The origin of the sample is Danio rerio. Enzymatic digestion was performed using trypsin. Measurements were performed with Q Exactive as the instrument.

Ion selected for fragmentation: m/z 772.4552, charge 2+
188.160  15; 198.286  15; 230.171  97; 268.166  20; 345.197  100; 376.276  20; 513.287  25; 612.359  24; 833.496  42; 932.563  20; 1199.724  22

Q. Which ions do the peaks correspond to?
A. y1 +K(+229.16) at 376.276; y6 at 833.496; y7 +V at 932.563; y10 +PAV at 1199.724; b1 +(+229.16)-D at 345.197; b3 +PA at 513.287; b4 +V at 612.359; PAV internal at 268.166; intact tag at 230.171

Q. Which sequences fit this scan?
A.
1. (+229.16)-DPAVVGELASK(+229.16): 99%

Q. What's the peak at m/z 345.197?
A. The identity of the m/z 345.197 peak is b1: the first residue (D), charge 1+.

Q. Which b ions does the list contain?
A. b1, b3 and b4.

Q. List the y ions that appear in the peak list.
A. y1, y6, y7 and y10.